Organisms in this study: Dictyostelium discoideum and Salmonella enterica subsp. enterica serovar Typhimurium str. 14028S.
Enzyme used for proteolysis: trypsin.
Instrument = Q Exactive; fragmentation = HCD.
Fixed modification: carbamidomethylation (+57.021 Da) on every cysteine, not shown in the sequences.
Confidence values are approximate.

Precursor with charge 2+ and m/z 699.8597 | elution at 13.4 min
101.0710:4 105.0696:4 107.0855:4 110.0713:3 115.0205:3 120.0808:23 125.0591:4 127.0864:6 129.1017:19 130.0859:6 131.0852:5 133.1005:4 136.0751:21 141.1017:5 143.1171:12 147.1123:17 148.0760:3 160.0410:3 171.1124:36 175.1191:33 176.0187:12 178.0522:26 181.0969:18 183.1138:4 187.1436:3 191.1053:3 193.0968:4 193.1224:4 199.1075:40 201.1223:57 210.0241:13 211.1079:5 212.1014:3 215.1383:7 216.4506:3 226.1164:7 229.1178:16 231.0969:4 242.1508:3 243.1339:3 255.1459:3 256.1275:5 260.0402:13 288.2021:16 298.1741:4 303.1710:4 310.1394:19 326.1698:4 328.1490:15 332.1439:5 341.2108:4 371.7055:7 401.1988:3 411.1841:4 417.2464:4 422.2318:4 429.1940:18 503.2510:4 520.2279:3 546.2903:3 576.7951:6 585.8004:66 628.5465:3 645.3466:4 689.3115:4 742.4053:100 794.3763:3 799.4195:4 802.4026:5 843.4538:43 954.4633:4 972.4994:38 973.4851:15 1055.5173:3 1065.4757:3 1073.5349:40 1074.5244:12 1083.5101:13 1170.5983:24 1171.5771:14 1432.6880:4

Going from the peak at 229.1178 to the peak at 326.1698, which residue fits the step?
Gap of 97.0520 observed, consistent with residue mass 97.0528 for proline (P).

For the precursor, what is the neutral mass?
1397.705 Da = 2 × (m/z − 1.00728).

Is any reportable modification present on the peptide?
No modification to report.

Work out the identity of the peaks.
171.1124	int PT-CO
175.1191	y1
181.0969	int PT-H2O
199.1075	int PT
201.1223	a2
211.1079	b2-H2O
215.1383	int EI-CO
229.1178	b2
231.0969	int TE
243.1339	int EI
288.2021	y2
298.1741	a3
310.1394	int PTE-H2O
326.1698	b3
328.1490	int PTE
332.1439	int TET
371.7055	y6^2
417.2464	y3
422.2318	y7^2
429.1940	int PTET
546.2903	y4
576.7951	y10-H2O^2
585.8004	y10^2
645.3466	y5
742.4053	y6
843.4538	y7
972.4994	y8
1055.5173	y9-H2O
1073.5349	y9
1170.5983	y10

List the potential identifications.
  DIPTETPVEEIR, 0.99

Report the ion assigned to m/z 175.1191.
The peak at m/z 175.1191 is assigned to y1, which represents the last residue (R), charge 1+.

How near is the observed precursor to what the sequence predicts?
Calculation gives m/z 699.8592, hence an error of +0.7 ppm.

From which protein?
HTH La-type RNA-binding domain-containing protein (DDB_G0289333, Q54HN9, Dictyostelium discoideum), residues 110 to 121.